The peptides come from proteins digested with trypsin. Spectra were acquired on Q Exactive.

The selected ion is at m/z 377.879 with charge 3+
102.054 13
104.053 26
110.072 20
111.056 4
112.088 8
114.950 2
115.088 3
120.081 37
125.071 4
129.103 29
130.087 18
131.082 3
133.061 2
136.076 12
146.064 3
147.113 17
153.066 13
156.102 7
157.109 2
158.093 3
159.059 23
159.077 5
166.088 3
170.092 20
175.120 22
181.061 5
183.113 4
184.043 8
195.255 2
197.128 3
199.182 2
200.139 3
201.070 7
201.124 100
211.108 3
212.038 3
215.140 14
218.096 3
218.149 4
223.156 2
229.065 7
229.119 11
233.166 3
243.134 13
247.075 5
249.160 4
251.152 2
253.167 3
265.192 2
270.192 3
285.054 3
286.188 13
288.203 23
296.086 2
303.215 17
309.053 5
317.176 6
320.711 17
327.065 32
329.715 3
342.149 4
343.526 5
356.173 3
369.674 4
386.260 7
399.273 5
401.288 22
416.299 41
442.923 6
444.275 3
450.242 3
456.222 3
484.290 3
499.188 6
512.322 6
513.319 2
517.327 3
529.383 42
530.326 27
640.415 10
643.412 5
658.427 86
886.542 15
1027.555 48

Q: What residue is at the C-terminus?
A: K = lysine.

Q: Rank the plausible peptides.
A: NMDIELIRK
Posterior probability: 99%
Could also be: none close

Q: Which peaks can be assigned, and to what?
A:
658.427	y5
529.383	y4
416.299	y3
129.103	y1-H2O
104.053	imm M
130.087	y1-NH3
320.711	y5-H2O(2+)
303.215	y2
147.113	y1
886.542	y7
286.188	y2-NH3
102.054	imm E
640.415	y5-H2O
112.088	imm R-NH3
386.260	y6(2+)
229.065	b2-NH3
512.322	int. ELIR
399.273	y3-NH3
218.096	a2
329.715	y5(2+)
200.139	y3-NH3(2+)
265.192	y4(2+)

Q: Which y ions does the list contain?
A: y1, y2, y3, y4, y5, y6 and y7.

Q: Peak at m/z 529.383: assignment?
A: The peak at m/z 529.383 is y4: the last 4 residues (LIRK), charge 1+.

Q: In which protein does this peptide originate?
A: Citrate transporter (TPHV1_10038, A0A0B7GTQ9, Treponema phagedenis), residues 202 to 210 (not unique: other genes encoding it, 1).

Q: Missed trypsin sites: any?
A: Count: 1. Location: after R8.